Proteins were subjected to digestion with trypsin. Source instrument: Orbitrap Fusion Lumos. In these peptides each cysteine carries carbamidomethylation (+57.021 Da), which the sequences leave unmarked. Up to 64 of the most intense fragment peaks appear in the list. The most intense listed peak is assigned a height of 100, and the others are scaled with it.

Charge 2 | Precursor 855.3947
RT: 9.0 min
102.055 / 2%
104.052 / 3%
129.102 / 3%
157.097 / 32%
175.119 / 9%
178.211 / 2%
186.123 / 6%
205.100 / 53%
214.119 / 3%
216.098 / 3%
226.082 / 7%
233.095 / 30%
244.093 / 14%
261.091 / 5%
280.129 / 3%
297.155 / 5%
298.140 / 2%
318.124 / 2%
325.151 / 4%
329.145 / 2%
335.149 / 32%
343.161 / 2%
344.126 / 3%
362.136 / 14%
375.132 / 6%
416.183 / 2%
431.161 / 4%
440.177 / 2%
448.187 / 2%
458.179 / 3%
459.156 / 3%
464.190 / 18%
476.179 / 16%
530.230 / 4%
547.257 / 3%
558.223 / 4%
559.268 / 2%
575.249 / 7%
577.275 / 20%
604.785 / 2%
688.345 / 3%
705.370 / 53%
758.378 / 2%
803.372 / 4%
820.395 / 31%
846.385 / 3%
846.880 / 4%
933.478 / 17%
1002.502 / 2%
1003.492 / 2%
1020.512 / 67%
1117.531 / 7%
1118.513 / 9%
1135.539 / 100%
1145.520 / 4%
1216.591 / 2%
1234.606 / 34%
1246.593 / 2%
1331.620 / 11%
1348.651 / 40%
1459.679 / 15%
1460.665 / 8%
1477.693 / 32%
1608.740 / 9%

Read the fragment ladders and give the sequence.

The 2+ precursor ion, m/z 855.3947, has neutral mass 1708.775 Da.

y ladder as read from the C-terminus, with water plus a proton (19.018) as the base:
y1 175.119: +156.101 = R
y2 335.149: +160.030 = C(+57.02)
y3 464.190: +129.041 = E
y4 577.275: +113.085 = L/I
y5 705.370: +128.095 = K
y6 820.395: +115.025 = D
y7 933.478: +113.083 = L/I
y8 1020.512: +87.034 = S
y9 1135.539: +115.027 = D
y10 1234.606: +99.067 = V
y11 1348.651: +114.045 = N
y12 1477.693: +129.042 = E
y13 1608.740: +131.047 = M
Intact peptide (MH+) less the final y ion: 101.04 = T

Take a proton (1.007) as the start and read the b series from the N-terminus:
b2 233.095: +232.088 = a mass that would fit M + T
b3 362.136: +129.041 = E
b4 476.179: +114.043 = N
b5 575.249: +99.070 = V
b? 1246.593: +671.344 = a stretch that the mass alone does not identify
Beyond the last b ion, up to the whole peptide (MH+, less water): 445.18 = a stretch that the mass alone does not identify

Sequence matched: TMENVDSLDKLECR (theoretical mass 1708.776 Da). The masses do not tell L from I, so that choice is not read from the ladders.

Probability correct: 99%
Explained peaks:
  102.06 E immonium
  104.05 M immonium
  175.12 y(1)
  186.12 int(NV-CO)
  205.10 a(2)
  214.12 int(NV)
  216.10 int(EN-CO)
  226.08 int(EN-H2O)
  233.10 b(2)
  244.09 int(EN)
  261.09 int(ME)
  318.12 y(2)-NH3
  325.15 int(ENV-H2O)
  329.15 int(NVD)
  335.15 y(2)
  343.16 int(ENV)
  344.13 b(3)-H2O
  362.14 b(3)
  375.13 int(MEN)
  448.19 a(4)
  459.16 b(4)-NH3
  464.19 y(3)
  476.18 b(4)
  547.26 a(5)
  558.22 b(5)-NH3
  559.27 y(4)-H2O
  575.25 b(5)
  577.28 y(4)
  688.35 y(5)-NH3
  705.37 y(5)
  803.37 y(6)-NH3
  820.40 y(6)
  846.39 prec-H2O^2
  846.88 prec-NH3^2
  933.48 y(7)
  1002.50 y(8)-H2O
  1003.49 y(8)-NH3
  1020.51 y(8)
  1117.53 y(9)-H2O
  1118.51 y(9)-NH3
  1135.54 y(9)
  1216.59 y(10)-H2O
  1234.61 y(10)
  1246.59 b(11)
  1331.62 y(11)-NH3
  1348.65 y(11)
  1459.68 y(12)-H2O
  1460.67 y(12)-NH3
  1477.69 y(12)
  1608.74 y(13)